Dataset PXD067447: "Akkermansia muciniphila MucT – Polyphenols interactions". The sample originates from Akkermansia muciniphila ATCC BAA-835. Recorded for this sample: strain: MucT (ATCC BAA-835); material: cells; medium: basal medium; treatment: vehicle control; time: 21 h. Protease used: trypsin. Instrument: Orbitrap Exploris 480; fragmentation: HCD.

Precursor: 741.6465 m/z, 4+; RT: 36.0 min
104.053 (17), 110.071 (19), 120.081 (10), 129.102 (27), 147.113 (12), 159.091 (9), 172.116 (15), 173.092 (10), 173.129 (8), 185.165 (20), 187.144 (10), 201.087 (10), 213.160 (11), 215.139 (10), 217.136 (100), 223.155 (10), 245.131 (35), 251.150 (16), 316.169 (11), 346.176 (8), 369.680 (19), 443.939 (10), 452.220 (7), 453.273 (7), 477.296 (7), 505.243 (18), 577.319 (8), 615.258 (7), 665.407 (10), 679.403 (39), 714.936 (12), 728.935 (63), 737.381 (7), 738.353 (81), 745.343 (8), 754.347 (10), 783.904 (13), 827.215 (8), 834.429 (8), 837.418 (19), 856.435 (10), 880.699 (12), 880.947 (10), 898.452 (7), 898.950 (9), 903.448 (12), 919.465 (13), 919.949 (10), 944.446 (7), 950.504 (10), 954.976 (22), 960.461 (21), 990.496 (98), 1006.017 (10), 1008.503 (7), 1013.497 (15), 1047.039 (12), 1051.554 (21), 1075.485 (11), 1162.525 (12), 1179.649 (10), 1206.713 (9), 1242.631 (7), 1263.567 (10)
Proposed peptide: HLDVIRKELPGVVPFTSDGPNDWMIK
Reliability: 90%
Elemental formula: C135H211N35O38S
Monoisotopic mass: 2962.5375 Da
Precursor mass error: +6.5 ppm
Matched intensity: 31%
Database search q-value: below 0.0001
Protein match: Beta-galactosidase (Amuc_1686, B2UM60)
Organism: Akkermansia muciniphila
Observed mass: 2962.557 Da
Fragment assignments: b13++ (728.935); b12++ (679.403); y1-H2O (129.102); y8 (960.461); H immonium (110.071); M immonium (104.053); b2 (251.150); y1 (147.113); y7 (903.448); y10 (1162.525); y9 (1075.485); y11 (1263.567); y13++ (754.347); a2 (223.155); F immonium (120.081); W immonium (159.091); y4 (577.319); internal PFT (346.176); y13-H2O++ (745.343); y7++ (452.220); b12+++ (453.273); precursor-NH3++++ (737.381)
Looks chimeric with: MIAADEDIWKTLVPEEAHR/3 at m/z 742.04, with b2 (245.131); b3 (316.169); y6 (738.353); y7 (837.418); y8 (950.504); y9 (1051.554); y10 (1179.649)